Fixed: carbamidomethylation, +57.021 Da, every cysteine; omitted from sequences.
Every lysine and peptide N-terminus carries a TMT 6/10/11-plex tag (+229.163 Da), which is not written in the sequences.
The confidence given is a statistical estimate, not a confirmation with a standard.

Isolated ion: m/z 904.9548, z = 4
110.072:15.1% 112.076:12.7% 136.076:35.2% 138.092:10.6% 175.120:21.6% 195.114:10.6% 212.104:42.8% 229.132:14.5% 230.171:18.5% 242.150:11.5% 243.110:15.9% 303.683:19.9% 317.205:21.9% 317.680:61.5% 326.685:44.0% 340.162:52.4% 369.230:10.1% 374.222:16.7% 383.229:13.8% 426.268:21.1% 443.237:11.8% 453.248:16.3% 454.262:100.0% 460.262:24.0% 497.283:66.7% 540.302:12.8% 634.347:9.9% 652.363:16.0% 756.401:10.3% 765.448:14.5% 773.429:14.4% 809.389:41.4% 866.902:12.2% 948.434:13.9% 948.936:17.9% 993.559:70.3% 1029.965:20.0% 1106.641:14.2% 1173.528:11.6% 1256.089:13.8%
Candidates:
  SHPTILDIPNQLYYDGELQACADVVDRER (0.90)
PTMs: only the fixed ones; Precursor mass error: +1.9 ppm; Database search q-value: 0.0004; Residues whose order the peaks leave open: P3-T4, L6-D7, P9-L12, G16-D23, V24-D26, R27-E28
Fragment annotation: 175.120 y1; 460.262 y3; 773.429 y6; 809.389 y14²⁺; 866.902 y15²⁺; 948.434 y16²⁺; 1029.965 y17²⁺; 1256.089 y21²⁺; 317.205 b1; 454.262 b2; 652.363 b4; 326.685 b4²⁺; 765.448 b5; 383.229 b5²⁺; 993.559 b7; 497.283 b7²⁺; 1106.641 b8; 443.237 y3-NH3; 756.401 y6-NH3; 1173.528 y10-NH3; 634.347 b4-H2O; 317.680 b4-H2O²⁺; 374.222 b5-H2O²⁺; 426.268 a2; 212.104 internal PN; 242.150 internal QL; 243.110 internal NQ; 340.162 internal PNQ; 453.248 internal IPNQ; 540.302 internal PTILD; 110.072 H immonium; 136.076 Y immonium; 230.171 cleaved tag; 948.936 y16²⁺ 13C

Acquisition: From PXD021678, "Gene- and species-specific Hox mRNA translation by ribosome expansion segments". Species sampled: Mus musculus. The digesting enzyme was trypsin. The peptide ions were fragmented by HCD; the mass spectrometer was LTQ Orbitrap Elite.